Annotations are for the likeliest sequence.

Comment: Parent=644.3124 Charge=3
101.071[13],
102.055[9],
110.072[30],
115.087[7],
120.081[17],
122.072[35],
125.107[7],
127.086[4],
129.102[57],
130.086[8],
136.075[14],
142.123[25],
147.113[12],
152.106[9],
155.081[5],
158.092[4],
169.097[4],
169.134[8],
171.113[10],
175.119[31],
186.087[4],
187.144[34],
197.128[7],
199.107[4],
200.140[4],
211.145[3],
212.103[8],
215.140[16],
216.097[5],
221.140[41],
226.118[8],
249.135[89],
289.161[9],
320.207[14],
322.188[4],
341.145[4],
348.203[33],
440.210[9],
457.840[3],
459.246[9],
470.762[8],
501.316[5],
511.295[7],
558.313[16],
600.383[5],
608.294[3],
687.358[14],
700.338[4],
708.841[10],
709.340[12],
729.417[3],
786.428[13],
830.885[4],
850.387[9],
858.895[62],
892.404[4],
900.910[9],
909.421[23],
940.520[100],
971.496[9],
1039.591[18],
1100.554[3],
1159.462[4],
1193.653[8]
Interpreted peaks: 101.071 Q immonium, 102.055 E immonium, 110.072 H immonium, 120.081 F immonium, 158.092 y1-NH3, 175.119 y1, 186.087 internal-GGA, 187.144 a2, 197.128 b2-H2O, 215.140 b2, 216.097 internal-TGG, 322.188 y2, 459.246 y3, 558.313 y4, 687.358 y5, 700.338 y11-NH3²⁺, 708.841 y11²⁺, 709.340 y11²⁺ isotope, 786.428 y6, 850.387 y15-NH3²⁺, 858.895 y15²⁺, 900.910 y16-NH3²⁺, 909.421 y16²⁺, 971.496 y8, 1100.554 y9
Leading candidate: LTGGADRC(+57.02)EGQVEVHFR
P(correct): 99%
Modifications: carbamidomethylation on C8 | Calculated monoisotopic mass: 1929.9115 Da | Precursor mass error: +2.0 ppm | Bonds covered: 11 of 16 | Neutral mass: 1929.915 Da | Order not fixed by the main ion series: G3-D6, R7-C8, G10-Q11

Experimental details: The biological material was derived from Homo sapiens. Conditions of this sample: material: peripheral blood mononuclear cells; treatment: untreated control; extract: cytoplasmic proteins; method: LC-MS/MS, Q Exactive. The proteins were cleaved with trypsin. The spectra were recorded with HCD fragmentation.